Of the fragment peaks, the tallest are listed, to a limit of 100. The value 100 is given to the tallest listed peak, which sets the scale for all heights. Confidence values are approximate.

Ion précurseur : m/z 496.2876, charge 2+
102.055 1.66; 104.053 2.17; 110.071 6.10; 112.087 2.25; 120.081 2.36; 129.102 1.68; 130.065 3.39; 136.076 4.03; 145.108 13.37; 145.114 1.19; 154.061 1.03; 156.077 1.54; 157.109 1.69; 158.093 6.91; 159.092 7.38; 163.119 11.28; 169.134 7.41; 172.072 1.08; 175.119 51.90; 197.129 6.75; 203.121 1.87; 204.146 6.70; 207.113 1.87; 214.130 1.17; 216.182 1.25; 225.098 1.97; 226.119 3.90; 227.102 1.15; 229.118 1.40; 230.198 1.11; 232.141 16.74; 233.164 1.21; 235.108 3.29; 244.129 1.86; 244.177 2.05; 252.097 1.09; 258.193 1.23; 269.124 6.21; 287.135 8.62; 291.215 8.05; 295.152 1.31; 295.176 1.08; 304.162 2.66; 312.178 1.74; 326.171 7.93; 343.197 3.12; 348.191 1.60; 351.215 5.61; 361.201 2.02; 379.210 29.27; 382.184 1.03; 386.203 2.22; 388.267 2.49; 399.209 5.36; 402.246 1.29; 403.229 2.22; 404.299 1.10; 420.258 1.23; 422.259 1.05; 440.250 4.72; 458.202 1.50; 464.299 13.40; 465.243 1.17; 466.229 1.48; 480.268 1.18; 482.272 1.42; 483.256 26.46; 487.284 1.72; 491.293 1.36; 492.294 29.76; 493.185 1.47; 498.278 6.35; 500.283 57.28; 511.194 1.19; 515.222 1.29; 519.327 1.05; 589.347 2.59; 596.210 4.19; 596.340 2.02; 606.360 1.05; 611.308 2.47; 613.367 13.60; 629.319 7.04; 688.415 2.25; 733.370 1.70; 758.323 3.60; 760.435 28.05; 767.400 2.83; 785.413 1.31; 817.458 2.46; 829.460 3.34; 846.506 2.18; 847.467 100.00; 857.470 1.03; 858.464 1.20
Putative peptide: (+144.10)-SFIPVER
Probability: 99%
Modifications: an iTRAQ 4-plex tag on the N-terminus
Matched intensity: 58%
Backbone bonds with an ion: 6 of 6
Order not shown by the fragments: none
Fragment annotation:
102.055,immonium E
112.087,immonium R-NH3
120.081,immonium F
145.108,cleaved tag
157.109,y1-H2O
158.093,y1-NH3
169.134,int PV-CO
175.119,y1
197.129,int PV
204.146,a1
229.118,int VE
232.141,b1
287.135,y2-NH3
304.162,y2
326.171,int PVE
351.215,a2
361.201,b2-H2O
379.210,b2
386.203,y3-NH3
403.229,y3
464.299,a3
482.272,y4-H2O
483.256,y4-NH3
487.284,precursor-H2O^2
492.294,b3
500.283,y4
589.347,b4
596.340,y5-NH3
613.367,y5
688.415,b5
760.435,y6
817.458,b6

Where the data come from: Organism of origin: Mus musculus. Recorded for this sample: material: sperm; itraq mix: Cmtm4 knockout and wild type. Proteins were subjected to digestion with trypsin. For these measurements the instrument was Q Exactive.